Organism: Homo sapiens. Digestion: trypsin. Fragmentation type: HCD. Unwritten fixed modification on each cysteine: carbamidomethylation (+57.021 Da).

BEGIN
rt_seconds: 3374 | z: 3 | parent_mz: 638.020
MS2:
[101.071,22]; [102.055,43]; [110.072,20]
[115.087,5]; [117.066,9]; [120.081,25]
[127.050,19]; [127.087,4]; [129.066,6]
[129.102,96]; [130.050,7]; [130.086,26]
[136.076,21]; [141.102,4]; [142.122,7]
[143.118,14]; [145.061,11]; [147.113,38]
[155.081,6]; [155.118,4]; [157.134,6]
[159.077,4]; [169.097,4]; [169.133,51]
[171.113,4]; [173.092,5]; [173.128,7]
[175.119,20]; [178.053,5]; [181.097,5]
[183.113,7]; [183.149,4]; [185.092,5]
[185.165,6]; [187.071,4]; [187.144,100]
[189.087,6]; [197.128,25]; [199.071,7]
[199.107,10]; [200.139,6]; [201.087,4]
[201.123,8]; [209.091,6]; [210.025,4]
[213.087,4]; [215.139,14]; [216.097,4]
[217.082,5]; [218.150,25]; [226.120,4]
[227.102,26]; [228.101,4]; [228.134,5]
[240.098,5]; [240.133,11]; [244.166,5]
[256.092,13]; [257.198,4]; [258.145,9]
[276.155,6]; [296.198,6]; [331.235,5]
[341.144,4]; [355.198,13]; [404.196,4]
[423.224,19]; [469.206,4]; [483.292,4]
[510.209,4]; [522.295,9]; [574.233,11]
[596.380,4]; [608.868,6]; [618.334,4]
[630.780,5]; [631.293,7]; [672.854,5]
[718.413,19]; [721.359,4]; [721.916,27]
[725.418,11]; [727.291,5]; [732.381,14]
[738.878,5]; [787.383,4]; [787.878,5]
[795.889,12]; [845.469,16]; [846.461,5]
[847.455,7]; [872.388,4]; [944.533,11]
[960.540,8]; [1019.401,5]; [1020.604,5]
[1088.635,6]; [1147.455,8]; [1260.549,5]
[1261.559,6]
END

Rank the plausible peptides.
#1 GSEPVPEKKLEPVVFEK (0.99)

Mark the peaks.
m/z 102.055: imm(E)
m/z 117.066: a2
m/z 120.081: imm(F)
m/z 127.050: b2-H2O
m/z 129.102: y1-H2O
m/z 130.086: y1-NH3
m/z 145.061: b2
m/z 147.113: y1
m/z 256.092: b3-H2O
m/z 258.145: y2-H2O
m/z 276.155: y2
m/z 296.198: internal PVV
m/z 355.198: internal PEK
m/z 404.196: b8-NH3++
m/z 423.224: y3
m/z 483.292: internal PEKK
m/z 522.295: y4
m/z 596.380: internal PEKKL
m/z 608.868: y10++
m/z 718.413: y6
m/z 721.916: y12++
m/z 725.418: internal PEKKLE
m/z 847.455: y7
m/z 960.540: y8
m/z 1088.635: y9

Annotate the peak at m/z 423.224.
The peak at m/z 423.224 comes from y3, that is, the last 3 residues (FEK), charge 1+.